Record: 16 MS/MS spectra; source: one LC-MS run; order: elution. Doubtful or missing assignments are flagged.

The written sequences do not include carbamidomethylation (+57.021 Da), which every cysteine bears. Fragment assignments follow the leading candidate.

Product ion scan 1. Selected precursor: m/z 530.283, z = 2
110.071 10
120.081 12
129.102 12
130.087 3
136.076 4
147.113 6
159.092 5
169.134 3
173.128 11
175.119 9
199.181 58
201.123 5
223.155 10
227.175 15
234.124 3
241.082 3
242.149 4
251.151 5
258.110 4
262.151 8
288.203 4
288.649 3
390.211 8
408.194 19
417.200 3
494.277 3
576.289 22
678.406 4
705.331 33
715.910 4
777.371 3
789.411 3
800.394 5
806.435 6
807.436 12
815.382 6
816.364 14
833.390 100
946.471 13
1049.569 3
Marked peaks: 175.119 (y(1) +R), 262.151 (y(2) +S), 390.211 (y(3) +Q), 576.289 (y(4) +W), 288.649 (y(4)^2+), 705.331 (y(5) +E), 833.390 (y(6) +Q), 417.200 (y(6)^2+), 946.471 (y(7) +I), 227.175 (b(2) +II), 815.382 (y(6)-H2O), 816.364 (y(6)-NH3), 408.194 (y(6)-H2O^2+), 199.181 (a(2)), 242.149 (internal IQ), 258.110 (internal QE), 159.092 (immonium W)
ID: IIQEWQSR
Conf.: secure

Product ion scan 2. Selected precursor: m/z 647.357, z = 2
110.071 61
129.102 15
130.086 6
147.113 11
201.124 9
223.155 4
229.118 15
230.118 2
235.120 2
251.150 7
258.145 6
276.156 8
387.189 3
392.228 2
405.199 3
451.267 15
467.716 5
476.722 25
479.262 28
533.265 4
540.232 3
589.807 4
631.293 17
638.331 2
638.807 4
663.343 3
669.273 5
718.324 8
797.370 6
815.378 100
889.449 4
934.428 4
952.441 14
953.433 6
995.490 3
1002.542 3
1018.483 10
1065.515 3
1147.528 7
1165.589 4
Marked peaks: 147.113 (y(1) +K), 1002.542 (y(9)), 1165.589 (y(10) +Y), 129.102 (y(1)-H2O), 130.086 (y(1)-NH3), 201.124 (y(2)-NH3)
ID: KYTELQLEAAK
Conf.: probable
Looks chimeric with: DLLHPSPEEEK, 2+, precursor 647.32. Ions: 229.118 (b(2)), 276.156 (y(2)), 405.199 (y(3)), 479.262 (b(4)), 631.293 (y(5)), 663.343 (b(6)), 718.324 (y(6)), 815.378 (y(7)), 952.441 (y(8)), 1018.483 (b(9)), 1065.515 (y(9)), 1147.528 (b(10))

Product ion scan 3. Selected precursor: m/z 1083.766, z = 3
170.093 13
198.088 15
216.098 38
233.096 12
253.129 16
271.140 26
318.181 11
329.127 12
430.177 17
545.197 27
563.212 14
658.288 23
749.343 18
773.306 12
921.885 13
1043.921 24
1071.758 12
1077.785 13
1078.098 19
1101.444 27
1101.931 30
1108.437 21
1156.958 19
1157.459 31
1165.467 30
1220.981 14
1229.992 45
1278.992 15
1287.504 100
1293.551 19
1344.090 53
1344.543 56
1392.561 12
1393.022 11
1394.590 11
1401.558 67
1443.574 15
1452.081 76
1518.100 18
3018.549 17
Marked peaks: 318.181 (y(3) +GNK), 749.343 (y(7)), 1108.437 (y(10) +DED), 1293.551 (y(12) +GK), 1394.590 (y(13) +T), 921.885 (y(17)^2+), 1043.921 (y(19)^2+ +DE), 1101.444 (y(20)^2+ +D), 1165.467 (y(21)^2+ +Q), 1229.992 (y(22)^2+ +E), 1287.504 (y(23)^2+ +D), 1401.558 (y(25)^2+ +DL), 1452.081 (y(26)^2+ +T), 216.098 (b(3) +GGT), 563.212 (b(6) +MTD), 1156.958 (y(21)-NH3^2+), 1220.981 (y(22)-H2O^2+), 1278.992 (y(23)-NH3^2+), 1392.561 (y(25)-H2O^2+), 1393.022 (y(25)-NH3^2+), 1443.574 (y(26)-NH3^2+), 198.088 (b(3)-H2O), 329.127 (b(4)-H2O), 430.177 (b(5)-H2O), 545.197 (b(6)-H2O), 658.288 (b(7)-H2O), 773.306 (b(8)-H2O), 1078.098 (precursor-NH3^3+), 233.096 (internal TM), 1157.459 (y(21)-NH3^2+ isotope)
ID: GGTMTDLDEQDDESMETTGKDEDENSTGNK
Conf.: secure

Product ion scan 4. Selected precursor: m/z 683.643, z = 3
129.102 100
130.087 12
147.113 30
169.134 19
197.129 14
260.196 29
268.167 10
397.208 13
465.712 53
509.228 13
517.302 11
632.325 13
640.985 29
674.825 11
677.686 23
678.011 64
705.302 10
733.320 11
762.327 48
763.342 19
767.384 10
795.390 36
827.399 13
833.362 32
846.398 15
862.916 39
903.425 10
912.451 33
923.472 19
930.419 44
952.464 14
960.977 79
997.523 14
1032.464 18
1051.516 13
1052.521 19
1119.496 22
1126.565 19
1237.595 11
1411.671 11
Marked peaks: 147.113 (y(1) +K), 705.302 (y(6)), 762.327 (y(7) +G), 833.362 (y(8) +A), 930.419 (y(9) +P), 465.712 (y(9)^2+), 509.228 (y(10)^2+ +S), 733.320 (b(6)), 846.398 (b(7) +L), 903.425 (b(8) +G), 1032.464 (b(9) +E), 1119.496 (b(10) +S), 129.102 (y(1)-H2O), 130.087 (y(1)-NH3)
ID: KDSEWSLGESPAGGEEQDK
Conf.: secure
Looks chimeric with: KPVAELTEEEKYDQELK, 3+, precursor 683.69. Ions: 260.196 (y(2)), 517.302 (y(4)), 632.325 (y(5)), 795.390 (y(6)), 997.523 (b(9)), 1052.521 (y(8)), 1126.565 (b(10))

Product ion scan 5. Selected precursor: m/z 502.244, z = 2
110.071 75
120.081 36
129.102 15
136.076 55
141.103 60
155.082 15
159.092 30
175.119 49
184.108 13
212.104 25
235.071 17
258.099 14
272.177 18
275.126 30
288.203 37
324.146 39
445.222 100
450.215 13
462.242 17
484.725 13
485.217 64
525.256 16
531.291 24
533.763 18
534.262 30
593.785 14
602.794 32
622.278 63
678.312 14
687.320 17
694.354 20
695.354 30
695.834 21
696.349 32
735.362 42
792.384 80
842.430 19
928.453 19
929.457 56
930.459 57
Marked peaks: 175.119 (y(1) +R), 462.242 (y(3) +TW), 622.278 (y(4) +C), 735.362 (y(5) +L), 792.384 (y(6) +G), 445.222 (y(7)^2+ +P), 212.104 (b(2) +NP), 184.108 (a(2)), 159.092 (immonium W)
ID: NPGLCTWR
Conf.: secure

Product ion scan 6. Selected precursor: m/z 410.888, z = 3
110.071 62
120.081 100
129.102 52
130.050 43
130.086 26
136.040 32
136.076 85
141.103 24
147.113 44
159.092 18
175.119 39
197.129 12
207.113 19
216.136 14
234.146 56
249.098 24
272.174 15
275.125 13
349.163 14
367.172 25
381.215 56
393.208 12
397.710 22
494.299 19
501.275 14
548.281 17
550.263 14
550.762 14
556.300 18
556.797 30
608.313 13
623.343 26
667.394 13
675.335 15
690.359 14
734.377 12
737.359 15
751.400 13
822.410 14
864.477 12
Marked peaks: 147.113 (y(1) +K), 234.146 (y(2) +S), 381.215 (y(3) +F), 494.299 (y(4) +L), 623.343 (y(5) +E), 751.400 (y(6) +Q), 864.477 (y(7) +L), 501.275 (y(8)^2+ +H), 367.172 (b(3) +TQH), 608.313 (b(5) +LQ), 737.359 (b(6) +E), 129.102 (y(1)-H2O), 130.086 (y(1)-NH3), 216.136 (y(2)-H2O), 734.377 (y(6)-NH3), 556.300 (y(9)-H2O^2+), 556.797 (y(9)-NH3^2+), 349.163 (b(3)-H2O), 110.071 (immonium H), 120.081 (immonium F)
ID: TQHLQELFSK
Conf.: secure

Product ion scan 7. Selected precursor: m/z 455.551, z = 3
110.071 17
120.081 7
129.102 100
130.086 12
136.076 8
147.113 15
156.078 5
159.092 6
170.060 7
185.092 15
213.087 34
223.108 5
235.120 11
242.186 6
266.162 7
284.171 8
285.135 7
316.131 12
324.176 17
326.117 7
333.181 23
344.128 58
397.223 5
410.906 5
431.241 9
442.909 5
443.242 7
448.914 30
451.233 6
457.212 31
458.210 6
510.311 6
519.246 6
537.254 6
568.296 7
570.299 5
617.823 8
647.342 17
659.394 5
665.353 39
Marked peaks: 451.233 (y(3) +EFR), 110.071 (immonium H), 120.081 (immonium F), 136.076 (immonium Y), 159.092 (immonium W)
ID: WIHEYGQEFR
Conf.: uncertain

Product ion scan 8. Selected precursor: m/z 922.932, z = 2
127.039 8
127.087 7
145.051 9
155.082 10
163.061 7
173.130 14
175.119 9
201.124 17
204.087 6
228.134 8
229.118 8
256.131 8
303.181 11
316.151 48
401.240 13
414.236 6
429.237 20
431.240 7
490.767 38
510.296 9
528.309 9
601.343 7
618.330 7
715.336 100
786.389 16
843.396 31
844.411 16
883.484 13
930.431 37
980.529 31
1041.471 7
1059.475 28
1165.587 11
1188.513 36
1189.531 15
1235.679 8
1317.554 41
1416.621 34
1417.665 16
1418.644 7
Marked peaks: 175.119 (y(1) +R), 303.181 (y(2) +Q), 715.336 (y(6)), 843.396 (y(8) +GA), 930.431 (y(9) +S), 1188.513 (y(11) +EE), 1317.554 (y(12) +E), 1416.621 (y(13) +V), 201.124 (b(2) +TV), 316.151 (b(3) +D), 429.237 (b(4) +I), 528.309 (b(5) +V), 786.389 (b(7) +EE), 1059.475 (b(10) +ESG), 510.296 (b(5)-H2O), 1041.471 (b(10)-H2O), 173.130 (a(2)), 401.240 (a(4)), 127.087 (internal PG-CO), 155.082 (internal PG), 229.118 (internal DI)
ID: TVDIVEEESGAPGEEQR
Conf.: secure

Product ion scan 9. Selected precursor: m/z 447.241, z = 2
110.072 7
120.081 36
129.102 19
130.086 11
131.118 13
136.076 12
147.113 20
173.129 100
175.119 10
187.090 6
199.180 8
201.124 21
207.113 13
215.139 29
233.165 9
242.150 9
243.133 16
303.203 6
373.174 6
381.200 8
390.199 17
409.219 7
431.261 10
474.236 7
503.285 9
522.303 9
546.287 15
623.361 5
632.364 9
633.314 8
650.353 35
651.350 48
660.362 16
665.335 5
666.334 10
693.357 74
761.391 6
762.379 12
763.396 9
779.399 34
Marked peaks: 147.113 (y(1) +K), 303.203 (y(3) +GV), 431.261 (y(4) +Q), 546.287 (y(5) +D), 693.357 (y(6) +F), 201.124 (b(2) +SL), 129.102 (y(1)-H2O), 130.086 (y(1)-NH3), 173.129 (a(2)), 120.081 (immonium F)
ID: SLFDQGVK
Conf.: secure
Looks chimeric with: IEFINEK, 2+, precursor 446.74. Ions: 243.133 (b(2)), 390.199 (y(3)), 503.285 (b(4)), 650.353 (y(5)), 779.399 (y(6))

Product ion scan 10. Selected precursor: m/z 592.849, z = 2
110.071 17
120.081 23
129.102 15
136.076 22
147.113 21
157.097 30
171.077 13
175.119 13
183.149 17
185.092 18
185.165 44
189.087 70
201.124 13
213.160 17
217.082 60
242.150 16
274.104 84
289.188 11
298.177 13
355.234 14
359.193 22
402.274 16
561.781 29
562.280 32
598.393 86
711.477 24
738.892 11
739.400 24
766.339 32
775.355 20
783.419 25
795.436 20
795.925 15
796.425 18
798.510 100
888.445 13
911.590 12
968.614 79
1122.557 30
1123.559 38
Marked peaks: 147.113 (y(1) +K), 289.188 (y(3) +AA), 402.274 (y(4) +L), 598.393 (y(6) +PV), 711.477 (y(7) +L), 798.510 (y(8) +S), 911.590 (y(9) +L), 968.614 (y(10) +G), 217.082 (b(2) +SE), 274.104 (b(3) +G), 783.419 (b(8)), 129.102 (y(1)-H2O), 201.124 (y(2)-NH3), 189.087 (a(2)), 185.165 (internal VL-CO), 213.160 (internal VL), 355.234 (internal VLAA)
ID: SEGLSLPVLAAK
Conf.: secure
Looks chimeric with: SPLLQLPHIEEDNLR, 3+, precursor 591.99. Ions: 175.119 (y(1)), 185.092 (b(2)), 298.177 (b(3)), 775.355 (y(6)), 888.445 (y(7)), 1122.557 (y(9))

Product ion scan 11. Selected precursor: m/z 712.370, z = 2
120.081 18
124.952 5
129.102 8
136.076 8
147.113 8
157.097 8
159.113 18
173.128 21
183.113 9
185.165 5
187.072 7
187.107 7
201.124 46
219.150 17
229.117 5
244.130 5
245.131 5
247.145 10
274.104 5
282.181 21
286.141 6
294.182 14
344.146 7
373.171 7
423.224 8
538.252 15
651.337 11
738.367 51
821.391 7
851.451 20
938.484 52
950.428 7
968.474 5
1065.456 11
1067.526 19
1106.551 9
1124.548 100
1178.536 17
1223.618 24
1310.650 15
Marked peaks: 147.113 (y(1) +K), 294.182 (y(2) +F), 423.224 (y(3) +E), 538.252 (y(4) +D), 651.337 (y(5) +L), 738.367 (y(6) +S), 851.451 (y(7) +I), 938.484 (y(8) +S), 1067.526 (y(9) +E), 1124.548 (y(10) +G), 1223.618 (y(11) +V), 1310.650 (y(12) +S), 201.124 (b(2) +LS), 129.102 (y(1)-H2O), 183.113 (b(2)-H2O), 282.181 (b(3)-H2O), 173.128 (a(2)), 157.097 (internal VG), 159.113 (internal SV-CO), 187.072 (internal GE), 187.107 (internal SV), 229.117 (internal LD), 244.130 (internal SVG), 274.104 (internal GES), 286.141 (internal VGE), 373.171 (internal SVGE), 120.081 (immonium F)
ID: LSVGESISLDEFK
Conf.: secure

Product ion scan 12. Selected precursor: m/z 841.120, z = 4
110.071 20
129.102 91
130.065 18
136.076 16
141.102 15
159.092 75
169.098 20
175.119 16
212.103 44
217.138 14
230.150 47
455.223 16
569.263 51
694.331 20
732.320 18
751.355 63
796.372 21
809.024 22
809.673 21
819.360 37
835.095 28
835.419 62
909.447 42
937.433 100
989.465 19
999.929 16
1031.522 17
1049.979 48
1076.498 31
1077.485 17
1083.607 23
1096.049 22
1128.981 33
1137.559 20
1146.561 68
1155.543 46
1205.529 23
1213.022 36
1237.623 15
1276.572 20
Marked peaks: 175.119 (y(1) +R), 569.263 (y(4) +PCH), 732.320 (y(5) +Y), 819.360 (y(6) +S), 989.465 (y(8) +GL), 1076.498 (y(9) +S), 1205.529 (y(10) +E), 1276.572 (y(11) +A), 1128.981 (y(20)^2+), 1213.022 (y(22)^2+ +PA), 809.024 (y(22)^3+), 694.331 (b(5)), 751.355 (b(6) +G), 937.433 (b(7) +W), 141.102 (internal PA-CO), 169.098 (internal PA), 110.071 (immonium H), 136.076 (immonium Y), 159.092 (immonium W)
ID: HQLWEGWPASATDDSMCLAESGLSYPCHR
Conf.: probable

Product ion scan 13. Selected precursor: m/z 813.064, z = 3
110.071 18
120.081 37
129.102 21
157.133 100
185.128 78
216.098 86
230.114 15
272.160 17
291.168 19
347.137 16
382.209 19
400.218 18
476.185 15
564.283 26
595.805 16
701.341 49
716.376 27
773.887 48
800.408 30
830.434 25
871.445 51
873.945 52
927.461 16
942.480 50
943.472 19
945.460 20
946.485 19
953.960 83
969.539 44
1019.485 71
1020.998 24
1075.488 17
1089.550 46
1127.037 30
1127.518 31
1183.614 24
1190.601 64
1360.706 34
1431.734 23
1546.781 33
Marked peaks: 291.168 (y(3) +SGK), 564.283 (y(5) +CL), 701.341 (y(6) +H), 800.408 (y(7) +V), 871.445 (y(8) +A), 942.480 (y(9) +A), 1089.550 (y(10) +F), 1190.601 (y(11) +T), 595.805 (y(11)^2+), 1360.706 (y(13) +GL), 1431.734 (y(14) +A), 716.376 (y(14)^2+), 1546.781 (y(15) +D), 773.887 (y(15)^2+), 830.434 (y(16)^2+ +I), 873.945 (y(17)^2+ +S), 953.960 (y(18)^2+ +C), 1019.485 (y(19)^2+ +M), 1127.037 (y(21)^2+ +SQ), 185.128 (b(2) +AL), 272.160 (b(3) +S), 400.218 (b(4) +Q), 129.102 (y(1)-H2O), 945.460 (y(18)-NH3^2+), 382.209 (b(4)-H2O), 157.133 (a(2)), 216.098 (internal SQ), 347.137 (internal SQM), 476.185 (internal CSID), 110.071 (immonium H), 120.081 (immonium F)
ID: ALSQMCSIDAGLTFAAVHCLSGK
Conf.: secure

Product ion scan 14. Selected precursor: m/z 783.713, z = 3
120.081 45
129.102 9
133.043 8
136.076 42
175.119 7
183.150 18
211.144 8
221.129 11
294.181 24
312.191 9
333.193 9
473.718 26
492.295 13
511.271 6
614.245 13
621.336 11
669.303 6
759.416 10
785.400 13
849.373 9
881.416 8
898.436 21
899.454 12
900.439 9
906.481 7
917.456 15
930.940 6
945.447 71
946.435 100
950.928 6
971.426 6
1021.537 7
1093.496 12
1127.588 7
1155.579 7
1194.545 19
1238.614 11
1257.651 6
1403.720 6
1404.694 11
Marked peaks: 333.193 (y(2) +WK), 849.373 (y(8)), 946.435 (y(9) +P), 473.718 (y(9)^2+), 1093.496 (y(10) +F), 1194.545 (y(11) +T), 1404.694 (y(13) +PI), 669.303 (b(5)), 945.447 (b(7) +LY), 1155.579 (b(9) +PI), 1403.720 (b(11) +TF), 129.102 (y(1)-H2O), 1238.614 (b(10)-H2O), 917.456 (a(7)), 1127.588 (a(9)), 183.150 (internal PI-CO), 211.144 (internal PI), 294.181 (internal PIT-H2O), 312.191 (internal PIT), 120.081 (immonium F), 136.076 (immonium Y)
ID: RFDYSLYPITFPGDSAADWK
Conf.: probable

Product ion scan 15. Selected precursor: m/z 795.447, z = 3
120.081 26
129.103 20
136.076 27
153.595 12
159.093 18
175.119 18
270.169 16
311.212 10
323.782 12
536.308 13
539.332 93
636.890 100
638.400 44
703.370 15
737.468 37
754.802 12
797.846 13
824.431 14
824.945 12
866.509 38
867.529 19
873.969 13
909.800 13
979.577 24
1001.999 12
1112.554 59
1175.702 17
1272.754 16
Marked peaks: 175.119 (y(1) +R), 539.332 (y(5)), 270.169 (y(5)^2+), 638.400 (y(6) +V), 737.468 (y(7) +V), 866.509 (y(8) +E), 1175.702 (y(11) +PVL), 1272.754 (y(12) +P), 636.890 (y(12)^2+), 1112.554 (b(11)), 703.370 (b(14)^2+ +PPV), 824.431 (b(16)^2+ +LE), 873.969 (b(17)^2+ +V), 536.308 (internal PPVLE)
ID: DKEGPSSIVQAPPVLEVVPPLGR
Conf.: probable

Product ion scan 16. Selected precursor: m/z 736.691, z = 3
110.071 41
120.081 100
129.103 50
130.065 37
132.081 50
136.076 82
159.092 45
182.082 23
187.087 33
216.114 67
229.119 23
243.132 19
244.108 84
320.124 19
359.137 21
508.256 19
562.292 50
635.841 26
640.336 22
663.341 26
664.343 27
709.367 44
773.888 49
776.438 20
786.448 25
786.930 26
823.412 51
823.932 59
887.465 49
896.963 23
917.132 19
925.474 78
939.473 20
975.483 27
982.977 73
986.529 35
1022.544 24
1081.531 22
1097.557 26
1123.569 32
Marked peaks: 887.465 (y(8)), 986.529 (y(9) +V), 1123.569 (y(10) +H), 562.292 (y(10)^2+), 635.841 (y(11)^2+ +F), 709.367 (y(12)^2+ +F), 773.888 (y(13)^2+ +E), 823.412 (y(14)^2+ +V), 896.963 (y(15)^2+ +F), 925.474 (y(16)^2+ +G), 982.977 (y(17)^2+ +D), 244.108 (b(2) +GW), 359.137 (b(3) +D), 216.114 (a(2)), 229.119 (internal VE), 243.132 (internal LE), 320.124 (internal DGF), 110.071 (immonium H), 120.081 (immonium F), 159.092 (immonium W)
ID: GWDGFVEFFHVQDLEGGIR
Conf.: secure

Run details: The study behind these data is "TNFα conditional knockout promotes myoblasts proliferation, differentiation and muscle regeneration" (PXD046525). The sample is from Mus musculus. Enzyme: trypsin. Acquisition: HCD on Orbitrap Exploris 480.